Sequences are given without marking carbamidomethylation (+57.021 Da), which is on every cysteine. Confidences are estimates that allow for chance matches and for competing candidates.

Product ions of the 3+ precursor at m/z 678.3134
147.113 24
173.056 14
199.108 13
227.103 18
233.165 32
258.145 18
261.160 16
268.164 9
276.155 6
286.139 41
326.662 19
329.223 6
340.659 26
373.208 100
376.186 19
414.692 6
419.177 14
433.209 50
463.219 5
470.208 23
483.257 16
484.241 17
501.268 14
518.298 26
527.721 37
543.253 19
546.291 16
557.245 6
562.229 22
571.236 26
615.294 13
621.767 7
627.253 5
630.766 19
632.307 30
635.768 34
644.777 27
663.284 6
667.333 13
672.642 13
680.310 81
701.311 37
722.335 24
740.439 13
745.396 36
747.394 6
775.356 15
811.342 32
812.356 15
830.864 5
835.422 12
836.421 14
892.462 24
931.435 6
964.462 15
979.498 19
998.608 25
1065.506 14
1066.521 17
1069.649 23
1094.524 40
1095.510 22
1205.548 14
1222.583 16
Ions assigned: 147.113 = y1 +K, 276.155 = y2 +E, 373.208 = y3 +P, 501.268 = y4 +Q, 632.307 = y5 +M, 745.396 = y6 +L, 892.462 = y7 +F, 979.498 = y8 +S, 1094.524 = y9 +D, 1222.583 = y10 +Q, 173.056 = b1 +[Carbamyl]-E, 543.253 = b4 +VRD, 680.310 = b5 +H, 340.659 = b5(2+), 811.342 = b6 +M, 470.208 = b7(2+) +Q, 527.721 = b8(2+) +D, 571.236 = b9(2+) +S, 644.777 = b10(2+) +F, 701.311 = b11(2+) +L, 830.864 = b13(2+) +MQ, 258.145 = y2-18, 483.257 = y4-18, 484.241 = y4-17, 1205.548 = y10-17, 663.284 = b5-17, 562.229 = b9-18(2+), 635.768 = b10-18(2+), 672.642 = parent-17(3+), 199.108 = internal PE-28, 227.103 = internal PE, 233.165 = internal FL-28, 261.160 = internal FL, 463.219 = internal DSFL
Shortlist:
1) [Carbamyl]-EVRDHMQDSFLMQPEK - 0.99
PTMs: carbamylation on the N-terminus
Molecular formula: C85H133N25O29S2
Precursor mass error: +2.0 ppm
Share of listed intensity explained: 64%
Bonds covered: 13 of 15
Order taken from the database: V2-D4

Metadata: The sample analysed here came from Homo sapiens. Conditions of this sample: strain: U2OS; treatment: hydroxyurea; time: 2 h; extract: His10-SUMO-2 conjugate purification (denaturing). Digestion of the proteins employed trypsin. Fragmentation | HCD.